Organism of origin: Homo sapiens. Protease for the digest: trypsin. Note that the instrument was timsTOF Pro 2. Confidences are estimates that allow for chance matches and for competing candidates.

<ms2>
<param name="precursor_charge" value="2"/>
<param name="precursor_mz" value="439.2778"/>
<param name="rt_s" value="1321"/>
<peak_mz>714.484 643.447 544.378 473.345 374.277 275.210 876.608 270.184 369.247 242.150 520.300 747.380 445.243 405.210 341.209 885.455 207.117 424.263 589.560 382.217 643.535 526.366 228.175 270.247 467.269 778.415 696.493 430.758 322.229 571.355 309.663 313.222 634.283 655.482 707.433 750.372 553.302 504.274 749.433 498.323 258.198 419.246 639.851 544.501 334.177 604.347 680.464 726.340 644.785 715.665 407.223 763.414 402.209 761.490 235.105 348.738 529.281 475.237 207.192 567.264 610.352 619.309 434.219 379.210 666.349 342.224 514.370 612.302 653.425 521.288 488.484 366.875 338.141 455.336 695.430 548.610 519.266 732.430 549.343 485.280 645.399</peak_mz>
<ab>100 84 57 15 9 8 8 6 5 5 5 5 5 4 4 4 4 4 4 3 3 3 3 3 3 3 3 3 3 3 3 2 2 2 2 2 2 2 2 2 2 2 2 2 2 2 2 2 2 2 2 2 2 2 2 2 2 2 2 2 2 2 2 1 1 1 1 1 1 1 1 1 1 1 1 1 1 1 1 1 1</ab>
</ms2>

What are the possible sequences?
YAVAVVKK
Est. probability: 0.99
Close rivals: none

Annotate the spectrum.
y2 at 275.210 | y3 at 374.277 | y4 at 473.345 | y5 at 544.378 | y6 at 643.447 | y6²⁺ at 322.229 | y7 at 714.484 | b2 at 235.105 | b3 at 334.177 | b4 at 405.210 | b5 at 504.274 | p-NH3²⁺ at 430.758 | int AVA at 242.150 | int VAVV at 369.247

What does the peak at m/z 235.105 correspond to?
At m/z 235.105 the ion is b2, which denotes the first 2 residues (YA), charge 1+.

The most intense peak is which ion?
m/z 714.484 is y7: the last 7 residues (AVAVVKK), charge 1+.

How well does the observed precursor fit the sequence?
Compared with the calculated m/z (439.2789), the error amounts to -2.6 ppm.

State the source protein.
Lactotransferrin (LTF, P02788), residues 112 to 119 (other genes whose proteins hold it: 2).